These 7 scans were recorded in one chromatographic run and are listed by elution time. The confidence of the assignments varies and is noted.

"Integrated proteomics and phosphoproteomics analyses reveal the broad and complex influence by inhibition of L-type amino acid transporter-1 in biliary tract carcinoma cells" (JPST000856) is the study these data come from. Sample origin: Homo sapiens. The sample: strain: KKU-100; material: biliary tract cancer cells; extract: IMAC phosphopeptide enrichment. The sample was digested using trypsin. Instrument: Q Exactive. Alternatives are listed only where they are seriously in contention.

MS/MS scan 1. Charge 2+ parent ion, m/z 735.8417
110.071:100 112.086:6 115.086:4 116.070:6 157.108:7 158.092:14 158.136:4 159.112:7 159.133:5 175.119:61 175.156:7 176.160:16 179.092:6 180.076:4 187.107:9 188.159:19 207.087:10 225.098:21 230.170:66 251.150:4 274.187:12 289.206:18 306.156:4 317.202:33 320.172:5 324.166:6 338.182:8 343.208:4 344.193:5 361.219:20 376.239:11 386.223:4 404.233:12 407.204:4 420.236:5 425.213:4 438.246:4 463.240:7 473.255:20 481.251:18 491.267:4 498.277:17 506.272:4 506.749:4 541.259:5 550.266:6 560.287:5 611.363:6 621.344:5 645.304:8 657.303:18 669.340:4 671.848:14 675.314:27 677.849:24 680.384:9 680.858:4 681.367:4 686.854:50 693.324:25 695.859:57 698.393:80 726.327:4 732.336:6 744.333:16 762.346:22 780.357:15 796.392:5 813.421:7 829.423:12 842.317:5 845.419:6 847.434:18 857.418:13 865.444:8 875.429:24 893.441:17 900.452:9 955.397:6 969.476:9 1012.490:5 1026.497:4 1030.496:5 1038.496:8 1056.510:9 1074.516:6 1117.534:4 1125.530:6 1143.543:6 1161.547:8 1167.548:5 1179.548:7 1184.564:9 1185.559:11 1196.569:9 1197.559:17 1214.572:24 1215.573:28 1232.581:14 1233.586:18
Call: (tmt)-SSS(ph)SDSIHSVR
Estimated confidence: likely
Next best: (tmt)-SSSS(ph)DSIHSVR [long shot]
Too few site-determining ions to place the modification firmly.
Assigned peaks, taking the likeliest candidate: 110.071: Imm-H, 112.086: Imm-R-NH3, 157.108: y1-H2O, 158.092: y1-NH3, 159.112: internal-SV-CO, 175.119: y1, 187.107: internal-SV, 207.087: internal-HS-H2O, 225.098: internal-HS, 230.170: tag ion, 251.150: internal-IH, 274.187: y2, 289.206: a1, 306.156: internal-HSV-H2O, 317.202: b1, 320.172: internal-SIH-H2O, 324.166: internal-HSV, 338.182: internal-SIH, 343.208: y3-H2O, 344.193: y3-NH3, 361.219: y3, 376.239: a2, 386.223: b2-H2O, 404.233: b2, 425.213: internal-SIHS, 473.255: b3-H3PO4, 481.251: y4-NH3, 498.277: y4, 506.749: b8-H3PO4²⁺, 550.266: b9-H3PO4²⁺, 560.287: b4-H3PO4, 611.363: y5, 675.314: b5-H3PO4, 680.384: y6-H2O, 681.367: y6-NH3, 686.854: parent-H3PO4²⁺, 698.393: y6, 762.346: b6-H3PO4, 796.392: y7-NH3, 813.421: y7, 842.317: b6-H2O, 875.429: b7-H3PO4, 900.452: y8, 955.397: b7-H2O, 969.476: y9-H3PO4, 1012.490: b8-H3PO4, 1056.510: y10-H3PO4

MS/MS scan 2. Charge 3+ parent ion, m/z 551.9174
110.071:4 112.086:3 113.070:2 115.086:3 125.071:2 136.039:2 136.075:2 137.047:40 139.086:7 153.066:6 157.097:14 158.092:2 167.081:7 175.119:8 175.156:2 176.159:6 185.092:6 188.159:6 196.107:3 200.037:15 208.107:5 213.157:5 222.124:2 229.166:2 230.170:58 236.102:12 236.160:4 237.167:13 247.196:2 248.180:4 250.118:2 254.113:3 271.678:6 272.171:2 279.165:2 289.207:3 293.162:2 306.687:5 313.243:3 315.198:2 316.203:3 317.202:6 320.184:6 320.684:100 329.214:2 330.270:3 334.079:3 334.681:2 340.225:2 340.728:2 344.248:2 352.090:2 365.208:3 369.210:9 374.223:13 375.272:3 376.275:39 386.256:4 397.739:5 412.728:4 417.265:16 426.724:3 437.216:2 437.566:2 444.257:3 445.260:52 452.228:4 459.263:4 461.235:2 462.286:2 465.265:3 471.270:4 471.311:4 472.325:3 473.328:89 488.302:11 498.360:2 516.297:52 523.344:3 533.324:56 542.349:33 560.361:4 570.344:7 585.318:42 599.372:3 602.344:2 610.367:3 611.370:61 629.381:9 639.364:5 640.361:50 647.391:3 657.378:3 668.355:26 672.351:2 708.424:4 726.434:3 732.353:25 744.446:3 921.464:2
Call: (tmt)-SGAAS(ph)M(ox)PSS(ph)PK(tmt)
Estimated confidence: very likely
Next best: (tmt)-SGAAS(ph)M(ox)PS(ph)SPK(tmt) [long shot]
Too few site-determining ions to place the modification firmly.
Matched intensity: 44% | Order not shown by the fragments: S5-S9
Assigned peaks, taking the likeliest candidate: 230.170: tag ion, 237.167: y2²⁺, 271.678: y3-H3PO4²⁺, 289.207: a1, 315.198: y4-H3PO4²⁺, 317.202: b1, 334.079: internal-PSS(ph)-H2O, 352.090: internal-PSS(ph), 374.223: b2, 376.275: y1, 417.265: a3, 445.260: b3, 473.328: y2, 488.302: a4, 516.297: b4, 542.349: y3-H3PO4, 585.318: b5-H3PO4, 629.381: y4-H3PO4, 726.434: y5-H3PO4, 732.353: b6-H3PO4

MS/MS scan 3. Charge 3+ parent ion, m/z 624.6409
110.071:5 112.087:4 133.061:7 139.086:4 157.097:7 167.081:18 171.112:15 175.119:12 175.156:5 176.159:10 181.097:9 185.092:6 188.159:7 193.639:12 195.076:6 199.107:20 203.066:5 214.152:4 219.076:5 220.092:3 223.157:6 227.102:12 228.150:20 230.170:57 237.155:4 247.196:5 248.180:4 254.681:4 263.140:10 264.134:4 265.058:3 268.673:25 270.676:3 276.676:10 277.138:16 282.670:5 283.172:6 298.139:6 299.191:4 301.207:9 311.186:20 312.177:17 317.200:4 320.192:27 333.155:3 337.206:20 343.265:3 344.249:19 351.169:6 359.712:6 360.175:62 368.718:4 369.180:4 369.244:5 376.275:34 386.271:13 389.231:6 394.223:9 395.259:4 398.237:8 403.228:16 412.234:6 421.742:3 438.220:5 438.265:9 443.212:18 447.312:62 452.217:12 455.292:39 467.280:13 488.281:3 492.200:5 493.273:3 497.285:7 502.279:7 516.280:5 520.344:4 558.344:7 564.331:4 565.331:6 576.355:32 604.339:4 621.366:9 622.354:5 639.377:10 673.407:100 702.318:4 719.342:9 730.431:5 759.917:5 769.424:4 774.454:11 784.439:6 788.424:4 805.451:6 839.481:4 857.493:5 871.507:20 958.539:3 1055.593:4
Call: (tmt)-RS(ph)PSPS(ph)PTPEAK(tmt)
Estimated confidence: likely
Next best: (tmt)-RS(ph)PS(ph)PSPTPEAK(tmt) [long shot]
Too few site-determining ions to place the modification firmly.
Assigned peaks, taking the likeliest candidate: 112.087: Imm-R-NH3, 157.097: internal-PS-CO, 167.081: internal-PS-H2O, 171.112: internal-PT-CO, 181.097: internal-PT-H2O, 185.092: internal-PS, 193.639: b1²⁺, 199.107: internal-PT, 227.102: internal-PE, 228.150: b2-H3PO4²⁺, 230.170: tag ion, 265.058: internal-S(ph)P, 276.676: b3-H3PO4²⁺, 277.138: b2²⁺, 298.139: internal-PEA, 320.192: b4-H3PO4²⁺, 337.206: y4²⁺, 360.175: b4-H2O²⁺, 368.718: b5-H3PO4²⁺, 369.180: b4²⁺, 376.275: y1, 386.271: b1, 447.312: y2, 452.217: b6-H3PO4²⁺, 455.292: b2-H3PO4, 492.200: b6-H2O²⁺, 558.344: y3-H2O, 576.355: y3, 639.377: b4-H3PO4, 673.407: y4, 719.342: b4-H2O, 774.454: y5, 871.507: y6

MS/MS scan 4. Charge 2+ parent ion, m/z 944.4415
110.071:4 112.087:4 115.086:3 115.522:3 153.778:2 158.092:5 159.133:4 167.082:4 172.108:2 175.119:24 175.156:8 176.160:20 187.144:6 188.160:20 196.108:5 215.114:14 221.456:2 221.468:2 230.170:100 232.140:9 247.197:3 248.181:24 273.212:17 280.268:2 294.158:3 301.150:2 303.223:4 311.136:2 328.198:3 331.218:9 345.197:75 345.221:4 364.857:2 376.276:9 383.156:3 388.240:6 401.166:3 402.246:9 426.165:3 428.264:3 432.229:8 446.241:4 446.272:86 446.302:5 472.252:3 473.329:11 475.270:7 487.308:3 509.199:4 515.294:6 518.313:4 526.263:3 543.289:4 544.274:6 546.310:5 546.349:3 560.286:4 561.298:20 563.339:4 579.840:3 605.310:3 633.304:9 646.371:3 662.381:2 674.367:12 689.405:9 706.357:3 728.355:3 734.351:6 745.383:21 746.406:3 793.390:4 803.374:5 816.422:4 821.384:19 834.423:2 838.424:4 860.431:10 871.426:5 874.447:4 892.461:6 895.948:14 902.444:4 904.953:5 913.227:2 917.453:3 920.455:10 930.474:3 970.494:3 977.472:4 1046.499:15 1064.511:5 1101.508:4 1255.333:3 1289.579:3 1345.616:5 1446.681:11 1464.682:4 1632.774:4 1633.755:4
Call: (tmt)-TGSAQADGS(ph)DSEK(tmt)P
Estimated confidence: very likely
Matched intensity: 22% | Order not shown by the fragments: A6-D7, S9-D10, S11-E12, K13-P14
Assigned peaks: 230.170: tag ion, 303.223: a1, 331.218: b1, 388.240: b2, 473.329: y2, 475.270: b3, 518.313: a4, 546.310: b4, 646.371: a5, 674.367: b5, 689.405: y4, 860.431: b7, 917.453: b8, 930.474: y7-H3PO4, 1101.508: b10-H3PO4

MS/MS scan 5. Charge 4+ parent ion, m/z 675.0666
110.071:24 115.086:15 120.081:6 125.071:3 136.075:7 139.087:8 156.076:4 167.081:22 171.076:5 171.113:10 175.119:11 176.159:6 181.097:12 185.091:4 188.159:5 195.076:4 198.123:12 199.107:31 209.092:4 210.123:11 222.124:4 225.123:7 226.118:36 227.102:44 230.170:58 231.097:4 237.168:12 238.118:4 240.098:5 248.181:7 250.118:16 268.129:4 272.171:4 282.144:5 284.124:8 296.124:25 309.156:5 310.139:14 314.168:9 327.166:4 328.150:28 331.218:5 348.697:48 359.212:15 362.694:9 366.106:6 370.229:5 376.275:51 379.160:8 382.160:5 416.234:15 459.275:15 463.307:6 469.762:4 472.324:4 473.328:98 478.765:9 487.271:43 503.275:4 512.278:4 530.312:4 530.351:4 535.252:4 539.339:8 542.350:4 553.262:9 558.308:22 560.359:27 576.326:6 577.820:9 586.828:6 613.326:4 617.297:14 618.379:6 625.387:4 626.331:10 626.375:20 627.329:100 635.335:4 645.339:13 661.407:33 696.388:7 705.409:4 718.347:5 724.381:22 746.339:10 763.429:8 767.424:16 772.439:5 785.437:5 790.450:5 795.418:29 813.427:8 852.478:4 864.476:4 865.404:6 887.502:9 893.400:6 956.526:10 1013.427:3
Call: (tmt)-EGAAS(ph)PAPETPQPTS(ph)PETSPK(tmt)
Estimated confidence: toss-up
Next best: (tmt)-EGAASPAPET(ph)PQPTS(ph)PETSPK(tmt) [toss-up]
Too few site-determining ions to place the modification firmly.
Assigned peaks, taking the likeliest candidate: 167.081: internal-SP-H2O, 171.113: internal-TP-CO, 181.097: internal-TP-H2O, 185.091: internal-SP, 198.123: internal-PQ-CO, 199.107: internal-TP, 209.092: internal-PE-H2O, 226.118: internal-PQ, 227.102: internal-PE, 230.170: tag ion, 231.097: internal-ET, 237.168: y2²⁺, 272.171: y3-NH3²⁺, 309.156: internal-TPQ-H2O, 310.139: internal-PET-H2O, 327.166: internal-TPQ, 328.150: internal-PET, 331.218: a1, 359.212: b1, 366.106: internal-PTS(ph), 376.275: y1, 416.234: b2, 459.275: a3, 473.328: y2, 478.765: y7-H3PO4²⁺, 487.271: b3, 530.312: a4, 542.350: y3-H2O, 553.262: internal-PETPQ, 558.308: b4, 560.359: y3, 577.820: y9-H3PO4²⁺, 627.329: b5-H3PO4, 661.407: y4, 724.381: b6-H3PO4, 772.439: y5-H2O, 790.450: y5, 795.418: b7-H3PO4, 865.404: a7, 887.502: y6, 893.400: b7, 956.526: y7-H3PO4

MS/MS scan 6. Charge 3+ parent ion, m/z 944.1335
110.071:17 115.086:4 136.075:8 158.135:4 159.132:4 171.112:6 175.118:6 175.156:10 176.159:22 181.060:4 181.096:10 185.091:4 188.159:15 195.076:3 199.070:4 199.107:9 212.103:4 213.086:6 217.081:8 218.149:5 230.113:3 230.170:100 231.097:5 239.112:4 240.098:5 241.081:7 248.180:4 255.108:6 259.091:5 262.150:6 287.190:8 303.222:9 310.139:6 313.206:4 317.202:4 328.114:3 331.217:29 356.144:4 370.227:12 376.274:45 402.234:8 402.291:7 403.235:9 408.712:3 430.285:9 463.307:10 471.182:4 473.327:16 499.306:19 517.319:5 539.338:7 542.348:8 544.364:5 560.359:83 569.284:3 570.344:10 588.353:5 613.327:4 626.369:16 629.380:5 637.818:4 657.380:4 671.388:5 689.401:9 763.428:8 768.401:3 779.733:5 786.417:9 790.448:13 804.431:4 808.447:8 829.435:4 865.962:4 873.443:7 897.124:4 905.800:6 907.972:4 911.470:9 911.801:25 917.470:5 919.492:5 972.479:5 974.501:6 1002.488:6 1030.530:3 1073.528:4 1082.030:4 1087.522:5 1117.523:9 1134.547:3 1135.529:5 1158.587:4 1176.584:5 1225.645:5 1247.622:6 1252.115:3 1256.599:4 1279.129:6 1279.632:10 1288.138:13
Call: (tmt)-TVSASES(ph)EDRLVAEQETEPSK(tmt)
Estimated confidence: likely
Next best: (tmt)-TVSAS(ph)ESEDRLVAEQETEPSK(tmt) [long shot]
Too few site-determining ions to place the modification firmly.
Assigned peaks, taking the likeliest candidate: 230.170: tag ion, 303.222: a1, 331.217: b1, 376.274: y1, 402.291: a2, 430.285: b2, 463.307: y2, 499.306: b3-H2O, 517.319: b3, 542.348: y3-H2O, 560.359: y3, 570.344: b4-H2O, 588.353: b4, 657.380: b5-H2O, 671.388: y4-H2O, 689.401: y4, 786.417: b6-H2O, 790.448: y5, 804.431: b6, 808.447: y12²⁺, 865.962: y13²⁺, 873.443: b7-H3PO4, 911.470: parent-H3PO4³⁺, 911.801: parent-H3PO4³⁺ M+1, 919.492: y6, 1002.488: b8-H3PO4, 1030.530: y7-NH3, 1117.523: b9-H3PO4, 1158.587: y8-H2O, 1176.584: y8, 1247.622: y9

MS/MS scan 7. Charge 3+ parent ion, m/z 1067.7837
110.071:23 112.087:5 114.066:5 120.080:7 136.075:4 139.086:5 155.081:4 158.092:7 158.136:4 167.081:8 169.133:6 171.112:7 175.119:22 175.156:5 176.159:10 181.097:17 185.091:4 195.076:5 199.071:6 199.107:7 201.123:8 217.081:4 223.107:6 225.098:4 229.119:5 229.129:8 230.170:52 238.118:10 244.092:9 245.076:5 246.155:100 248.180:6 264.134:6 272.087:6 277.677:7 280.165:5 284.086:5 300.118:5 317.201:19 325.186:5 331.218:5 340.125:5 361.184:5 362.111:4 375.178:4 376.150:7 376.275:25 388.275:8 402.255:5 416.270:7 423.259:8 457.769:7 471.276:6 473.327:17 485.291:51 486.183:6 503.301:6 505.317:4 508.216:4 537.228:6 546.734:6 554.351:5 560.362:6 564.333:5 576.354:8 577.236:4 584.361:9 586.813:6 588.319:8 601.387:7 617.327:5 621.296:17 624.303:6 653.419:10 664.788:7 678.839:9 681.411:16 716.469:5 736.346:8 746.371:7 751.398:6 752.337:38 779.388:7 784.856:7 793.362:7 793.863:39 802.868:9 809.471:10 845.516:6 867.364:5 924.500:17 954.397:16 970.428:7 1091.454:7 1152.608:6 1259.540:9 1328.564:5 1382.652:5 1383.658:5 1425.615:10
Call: (tmt)-SVS(ph)PVQDLDDDTPPS(ph)PAHSDMPYDAR
Estimated confidence: very likely
Matched intensity: 59% | Order not shown by the fragments: S3-V5, Q6-S15, P16-A17, P22-Y23
Assigned peaks: 110.071: Imm-H, 112.087: Imm-R-NH3, 136.075: Imm-Y, 158.092: y1-NH3, 171.112: internal-TP-CO, 175.119: y1, 181.097: y3²⁺, 199.071: internal-DT-H2O, 199.107: internal-TP, 201.123: internal-DL-CO, 217.081: internal-DT, 225.098: internal-HS, 229.119: internal-DL, 229.129: y2-NH3, 230.170: tag ion, 244.092: internal-QD, 246.155: y2, 317.201: b1, 325.186: internal-PVQ, 340.125: internal-HSD, 361.184: y3, 362.111: internal-PPS(ph), 376.150: internal-PYD, 388.275: a2, 416.270: b2, 485.291: b3-H3PO4, 508.216: internal-PAHSD, 537.228: y9-H2O²⁺, 621.296: y5, 664.788: y12-H3PO4²⁺, 681.411: b5-H3PO4, 751.398: a5, 752.337: y6, 779.388: b5, 809.471: b6-H3PO4, 867.364: y7, 924.500: b7-H3PO4, 954.397: y8, 1091.454: y9, 1152.608: b9-H3PO4, 1259.540: y11, 1328.564: y12-H3PO4, 1382.652: b11-H3PO4, 1383.658: b11-H3PO4 M+1, 1425.615: y13-H3PO4